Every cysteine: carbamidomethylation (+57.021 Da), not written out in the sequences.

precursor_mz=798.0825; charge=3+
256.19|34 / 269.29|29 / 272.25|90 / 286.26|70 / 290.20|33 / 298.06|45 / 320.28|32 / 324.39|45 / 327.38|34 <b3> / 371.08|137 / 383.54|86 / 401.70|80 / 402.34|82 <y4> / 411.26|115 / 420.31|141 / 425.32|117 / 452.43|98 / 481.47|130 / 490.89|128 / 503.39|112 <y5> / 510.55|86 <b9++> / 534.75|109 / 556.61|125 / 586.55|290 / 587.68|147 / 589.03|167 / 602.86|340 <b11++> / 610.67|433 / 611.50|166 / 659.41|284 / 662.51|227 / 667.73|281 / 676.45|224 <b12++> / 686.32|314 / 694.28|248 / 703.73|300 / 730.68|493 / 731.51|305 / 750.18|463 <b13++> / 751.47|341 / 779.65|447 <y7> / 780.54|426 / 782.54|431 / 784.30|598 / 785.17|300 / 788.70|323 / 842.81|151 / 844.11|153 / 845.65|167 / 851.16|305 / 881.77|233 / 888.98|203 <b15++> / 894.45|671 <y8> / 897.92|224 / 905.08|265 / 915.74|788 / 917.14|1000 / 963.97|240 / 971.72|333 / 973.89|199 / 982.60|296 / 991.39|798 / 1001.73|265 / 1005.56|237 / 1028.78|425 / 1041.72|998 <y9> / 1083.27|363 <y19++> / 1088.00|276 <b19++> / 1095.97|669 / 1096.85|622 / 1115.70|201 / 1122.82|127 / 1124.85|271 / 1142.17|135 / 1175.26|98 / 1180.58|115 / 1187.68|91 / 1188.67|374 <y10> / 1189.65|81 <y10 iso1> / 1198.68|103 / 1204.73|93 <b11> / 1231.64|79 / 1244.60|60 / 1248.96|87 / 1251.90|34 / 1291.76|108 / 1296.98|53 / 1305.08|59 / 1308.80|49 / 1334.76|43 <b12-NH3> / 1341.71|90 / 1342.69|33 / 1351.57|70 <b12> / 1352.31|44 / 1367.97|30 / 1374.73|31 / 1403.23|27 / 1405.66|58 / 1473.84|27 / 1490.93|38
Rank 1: INVINHVDNNAFFDYITALAK
Certainty: very strong
Alternatives: -
Modified residues: none; Formula: C110H166N28O32; Monoisotopic mass: 2391.2223 Da; Mass error: +1.4 ppm; Matched intensity: 22%; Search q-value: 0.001; Taxon: Staphylococcus aureus; Precursor neutral mass: 2391.226 Da; Residues the ladder does not order: I1-N2, I4-N9, N10-A11, A18-L19, A20-K21

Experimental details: Source organism: Staphylococcus aureus subsp. aureus str. Newman. Sample details: strain: Newman; material: cells; medium: chemically defined medium without methionine; treatment: methionine addition after methionine deprivation; dose: 10 mM methionine. Proteins were cut into peptides with trypsin. Fragment m/z values are accurate only to about 0.5.